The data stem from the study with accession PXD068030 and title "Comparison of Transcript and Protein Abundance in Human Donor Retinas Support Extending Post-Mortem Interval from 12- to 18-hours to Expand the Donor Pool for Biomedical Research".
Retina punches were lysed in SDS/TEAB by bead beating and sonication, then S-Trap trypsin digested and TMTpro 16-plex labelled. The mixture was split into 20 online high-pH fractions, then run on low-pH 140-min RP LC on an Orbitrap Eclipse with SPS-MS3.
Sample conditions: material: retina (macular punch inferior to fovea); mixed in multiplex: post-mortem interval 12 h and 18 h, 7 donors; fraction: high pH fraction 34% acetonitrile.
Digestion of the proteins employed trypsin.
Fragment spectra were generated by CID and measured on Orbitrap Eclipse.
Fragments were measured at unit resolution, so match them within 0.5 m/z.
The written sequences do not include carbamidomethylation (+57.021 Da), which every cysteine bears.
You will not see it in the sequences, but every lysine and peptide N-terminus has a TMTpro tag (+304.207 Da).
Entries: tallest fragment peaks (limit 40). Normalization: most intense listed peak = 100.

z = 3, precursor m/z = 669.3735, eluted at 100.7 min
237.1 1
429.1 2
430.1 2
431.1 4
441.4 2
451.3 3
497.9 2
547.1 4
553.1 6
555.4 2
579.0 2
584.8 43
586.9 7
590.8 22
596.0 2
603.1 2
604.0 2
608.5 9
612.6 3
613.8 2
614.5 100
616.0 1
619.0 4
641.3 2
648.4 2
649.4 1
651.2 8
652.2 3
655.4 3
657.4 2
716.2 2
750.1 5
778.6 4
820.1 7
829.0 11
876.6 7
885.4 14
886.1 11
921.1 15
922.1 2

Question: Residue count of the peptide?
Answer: Residues: 15.

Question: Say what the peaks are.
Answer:
m/z 451.3: y4
m/z 655.4: y6
m/z 750.1: b10^2
m/z 778.6: b11^2
m/z 820.1: b12-H2O^2
m/z 829.0: b12^2
m/z 876.6: b13-H2O^2
m/z 885.4: b13^2
m/z 921.1: b14^2

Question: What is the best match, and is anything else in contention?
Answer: HLLNVINENFGTLAF
Match probability: 99%
Alternative assignments: none

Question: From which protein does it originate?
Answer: Methionine aminopeptidase 2 (METAP2, P50579), residues 401 to 415.